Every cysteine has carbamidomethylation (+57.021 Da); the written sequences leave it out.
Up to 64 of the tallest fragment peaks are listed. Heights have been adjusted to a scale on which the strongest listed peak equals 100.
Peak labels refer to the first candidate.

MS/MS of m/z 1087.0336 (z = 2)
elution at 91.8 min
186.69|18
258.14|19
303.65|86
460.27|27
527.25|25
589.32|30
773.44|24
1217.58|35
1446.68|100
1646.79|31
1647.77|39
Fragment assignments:
m/z 258.14: y2-H2O
m/z 460.27: y4
m/z 527.25: b5
m/z 589.32: y5
m/z 773.44: y7
m/z 1217.58: y11
m/z 1446.68: y13
m/z 1646.79: y15
First choice: LGNNQSITQEEADAIEAIEK
Reliability: 90%
PTMs: none
Monoisotopic mass: 2172.0546 Da
Error: -0.9 ppm
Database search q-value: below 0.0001
From protein: PTS sugar transporter subunit IIB (IGS65_008840, A0AAX1K2C7)
Observed mass: 2172.053 Da

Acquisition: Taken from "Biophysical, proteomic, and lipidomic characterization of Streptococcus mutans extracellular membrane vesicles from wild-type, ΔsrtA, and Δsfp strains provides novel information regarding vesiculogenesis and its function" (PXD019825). The sample originates from Streptococcus mutans serotype C. Recorded for this sample: material: cytoplasmic membrane; medium: Terleckyj defined medium; genotype: sfp deletion. Peptides were produced with trypsin as the protease. The experiment used Q Exactive HF as its mass spectrometer.